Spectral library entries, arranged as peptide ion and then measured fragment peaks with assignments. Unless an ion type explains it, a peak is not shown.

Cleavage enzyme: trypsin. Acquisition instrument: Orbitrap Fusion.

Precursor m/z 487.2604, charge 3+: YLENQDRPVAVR
<peaks>
158.092 (9) [y1-NH3];
171.112 (10) [int(VA)];
175.118 (88) [y1];
197.129 (9) [int(PV)];
215.138 (16) [int(LE-CO)];
243.132 (10) [int(LE)];
249.159 (78) [a2];
277.154 (13) [b2];
345.221 (13) [y3];
349.227 (40) [y6(2+)];
527.791 (38) [y9(2+)];
528.292 (44) [y9(2+) iso1];
541.342 (22) [y5];
583.305 (44) [y10-H2O(2+)];
592.308 (100) [y10(2+)];
648.853 (73) [y11(2+)]
</peaks>
Conf.: very strong

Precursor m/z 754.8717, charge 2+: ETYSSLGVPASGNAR
<peaks>
175.119 (10) [y1];
213.086 (9) [b2-H2O];
231.097 (3) [b2];
256.128 (2) [int(PAS)];
258.143 (2) [int(SLG)];
265.117 (2) [int(TY)];
330.140 (2) [int(ASGN)];
376.149 (13) [b3-H2O];
463.185 (3) [b4-H2O];
655.316 (7) [y7-NH3];
672.339 (100) [y7];
720.318 (3) [b7-H2O];
771.411 (13) [y8];
828.431 (51) [y9];
941.516 (15) [y10];
1028.555 (14) [y11];
1115.571 (13) [y12]
</peaks>
Conf.: very strong

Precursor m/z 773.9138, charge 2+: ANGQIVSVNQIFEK
<peaks>
120.080 (28) [Imm-F];
129.102 (17) [y1-H2O];
130.086 (10) [y1-NH3];
147.112 (30) [y1];
169.060 (18) [b2-NH3];
172.071 (6) [int(NG)];
186.087 (81) [b2];
225.097 (7) [b3-H2O];
242.149 (10) [int(QI)];
243.109 (58) [b3];
299.170 (14) [int(GQI)];
300.127 (14) [int(NGQ)];
353.156 (36) [b4-H2O];
354.140 (40) [b4-NH3];
371.168 (30) [b4];
423.220 (38) [y3];
429.210 (16) [int(SVNQ)];
536.307 (13) [y4];
778.411 (38) [y6];
877.473 (15) [y7];
964.506 (100) [y8];
1063.571 (94) [y9];
1176.664 (31) [y10]
</peaks>
Conf.: very strong